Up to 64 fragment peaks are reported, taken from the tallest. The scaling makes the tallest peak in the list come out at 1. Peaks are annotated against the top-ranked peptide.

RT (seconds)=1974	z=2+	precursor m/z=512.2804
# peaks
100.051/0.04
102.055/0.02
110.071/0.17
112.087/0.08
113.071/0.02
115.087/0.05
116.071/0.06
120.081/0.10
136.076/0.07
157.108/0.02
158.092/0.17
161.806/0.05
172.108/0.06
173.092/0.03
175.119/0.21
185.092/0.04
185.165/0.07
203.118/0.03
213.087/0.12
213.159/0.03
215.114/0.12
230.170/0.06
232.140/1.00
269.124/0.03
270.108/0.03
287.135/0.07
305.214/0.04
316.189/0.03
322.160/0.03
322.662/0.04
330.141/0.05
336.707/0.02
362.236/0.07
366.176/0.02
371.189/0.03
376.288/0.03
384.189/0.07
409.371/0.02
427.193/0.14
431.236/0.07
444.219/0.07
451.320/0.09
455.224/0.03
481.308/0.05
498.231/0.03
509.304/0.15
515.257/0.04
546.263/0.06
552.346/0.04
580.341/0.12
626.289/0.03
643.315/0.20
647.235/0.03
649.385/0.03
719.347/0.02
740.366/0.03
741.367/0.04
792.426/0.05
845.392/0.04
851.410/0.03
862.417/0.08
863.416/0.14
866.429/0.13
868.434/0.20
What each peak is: 175.12 = y1 | 232.14 = y2 | 444.22 = y4 | 515.26 = y5 | 362.24 = b1 | 509.30 = b2 | 580.34 = b3 | 792.43 = b5 | 157.11 = y1-18 | 158.09 = y1-17 | 215.11 = y2-17 | 330.14 = y3-17 | 427.19 = y4-17 | 498.23 = y5-17 | 322.66 = y6-18^2+ | 481.31 = a2 | 552.35 = a3 | 185.09 = PD-28 internal | 213.09 = PD internal | 270.11 = PDG internal | 112.09 = immonium R-17 | 120.08 = immonium F | 305.21 = cleaved tag
Rank 1: (+304.21)-GFAPDGR
Probability correct: 95%
Modified residues: a TMTpro tag on the N-terminus | Calculated mass: 1022.5470 Da | Matched intensity: 54% | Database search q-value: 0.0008 | Protein match: Gem-associated protein 7 (GEMIN7, Q9H840) | Observed mass: 1022.546 Da | Stretches of unproven order: P4-D5

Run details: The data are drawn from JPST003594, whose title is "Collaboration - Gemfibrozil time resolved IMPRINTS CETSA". This sample is of Homo sapiens origin. Enzyme used for proteolysis: trypsin. The instrument was Q Exactive, and the fragmentation method was HCD.